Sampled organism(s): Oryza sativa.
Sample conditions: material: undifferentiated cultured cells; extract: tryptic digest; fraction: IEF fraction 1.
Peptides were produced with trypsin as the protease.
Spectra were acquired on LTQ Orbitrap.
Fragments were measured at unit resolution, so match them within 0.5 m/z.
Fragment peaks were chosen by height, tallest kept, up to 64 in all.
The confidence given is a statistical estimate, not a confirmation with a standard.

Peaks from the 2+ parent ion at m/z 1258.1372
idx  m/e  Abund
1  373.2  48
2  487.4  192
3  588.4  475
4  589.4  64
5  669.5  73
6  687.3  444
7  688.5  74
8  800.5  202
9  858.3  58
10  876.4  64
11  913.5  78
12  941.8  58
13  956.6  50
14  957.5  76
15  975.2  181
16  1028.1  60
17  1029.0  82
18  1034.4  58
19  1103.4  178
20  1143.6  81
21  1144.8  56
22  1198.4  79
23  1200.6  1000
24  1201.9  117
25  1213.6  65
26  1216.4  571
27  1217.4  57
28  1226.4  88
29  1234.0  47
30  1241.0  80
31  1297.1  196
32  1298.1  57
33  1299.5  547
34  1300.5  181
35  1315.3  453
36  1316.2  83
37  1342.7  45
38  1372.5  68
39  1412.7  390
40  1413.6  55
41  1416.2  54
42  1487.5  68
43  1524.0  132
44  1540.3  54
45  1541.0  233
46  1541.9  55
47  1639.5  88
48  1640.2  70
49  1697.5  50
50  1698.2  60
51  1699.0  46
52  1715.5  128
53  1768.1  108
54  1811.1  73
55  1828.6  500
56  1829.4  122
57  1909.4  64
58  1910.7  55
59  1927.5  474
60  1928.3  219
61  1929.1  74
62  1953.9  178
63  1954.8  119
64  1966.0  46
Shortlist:
- M(+15.99)TAEIGEQVQIVGDDLLVTNPTR	high
PTMs: oxidation on M1
Calculated mass: 2514.2636 Da
Mass error: -1.5 ppm
Observed mass: 2514.260 Da
Order not shown by the fragments: M1-I5, G6-E7, P21-R23
Interpreted peaks: {"y3": 373.2, "y4": 487.4, "y5": 588.4, "y5 iso1": 589.4, "y6-H2O": 669.5, "y6": 687.3, "y6 iso1": 688.5, "y7": 800.5, "b8-H2O": 858.3, "b8": 876.4, "y8": 913.5, "b9-H2O": 957.5, "b9": 975.2, "b10": 1103.4, "y10": 1143.6, "b11-H2O": 1198.4, "y11": 1200.6, "b11": 1216.4, "b11 iso1": 1217.4, "y12": 1299.5, "y12 iso1": 1300.5, "b12": 1315.3, "b12 iso1": 1316.2, "b13": 1372.5, "y13": 1412.7, "y13 iso1": 1413.6, "b14": 1487.5, "y14": 1541.0, "y14 iso1": 1541.9, "b16": 1715.5, "y16": 1768.1, "b17": 1828.6, "b17 iso1": 1829.4, "b18-NH3": 1910.7, "y18": 1953.9, "y18 iso1": 1954.8}